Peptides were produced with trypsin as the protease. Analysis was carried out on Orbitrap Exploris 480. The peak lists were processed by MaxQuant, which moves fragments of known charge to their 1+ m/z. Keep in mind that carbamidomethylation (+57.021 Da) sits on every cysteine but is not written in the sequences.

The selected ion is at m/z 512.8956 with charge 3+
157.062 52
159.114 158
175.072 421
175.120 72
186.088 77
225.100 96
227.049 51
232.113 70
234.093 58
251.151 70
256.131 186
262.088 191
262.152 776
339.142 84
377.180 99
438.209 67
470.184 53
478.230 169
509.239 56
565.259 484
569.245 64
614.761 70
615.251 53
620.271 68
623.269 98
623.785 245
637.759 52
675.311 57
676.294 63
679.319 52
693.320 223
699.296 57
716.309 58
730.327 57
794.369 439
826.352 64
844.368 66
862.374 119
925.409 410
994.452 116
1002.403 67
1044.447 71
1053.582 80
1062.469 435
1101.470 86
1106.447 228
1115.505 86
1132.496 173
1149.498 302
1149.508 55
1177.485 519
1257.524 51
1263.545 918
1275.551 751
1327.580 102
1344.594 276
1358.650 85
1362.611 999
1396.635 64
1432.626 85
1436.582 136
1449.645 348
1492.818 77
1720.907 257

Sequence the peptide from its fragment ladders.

The precursor at m/z 512.8956, charge 3+, has a neutral mass of 1535.665 Da.

Starting from water plus a proton (19.018), the y series reads from the C-terminus:
y1 175.120: +156.102 = R
y2 262.152: +87.032 = S
y3 377.180: +115.028 = D
y4 478.230: +101.050 = T
y5 565.259: +87.029 = S
y6 693.320: +128.061 = Q
y7 794.369: +101.049 = T
y8 925.409: +131.040 = M
y9 1062.469: +137.060 = H
y10 1149.498: +87.029 = S
y11 1263.545: +114.047 = N
y12 1362.611: +99.066 = V
y13 1449.645: +87.034 = S
The gap from the last y ion to the whole peptide (MH+) is 87.03, which corresponds to S

With a proton (1.007) as the starting point, the b ladder from the N-terminus reads:
b2 175.072: +174.065 = maybe S + S
b? 844.368: +669.296 = a gap of unknown composition

Answer: the peptide is SSVNSHMTQSTDSR, with calculated mass 1535.663 Da.

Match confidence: very strong
Peak annotations:
b(2)-H2O 157.062
b(2) 175.072
y(1) 175.120
int(SH) 225.100
b(3)-H2O 256.131
y(2) 262.152
int(NSH) 339.142
y(3) 377.180
int(VNSH) 438.209
int(NSHM) 470.184
y(4) 478.230
y(5) 565.259
y(11)-H2O²⁺ 623.269
y(6)-H2O 675.311
y(6)-NH3 676.294
y(6) 693.320
y(7) 794.369
b(8)-H2O 826.352
b(8) 844.368
y(8) 925.409
y(9) 1062.469
y(10) 1149.498
b(12)-H2O 1257.524
y(11) 1263.545
y(12)-H2O 1344.594
y(12) 1362.611
y(13)-NH3 1432.626
y(13) 1449.645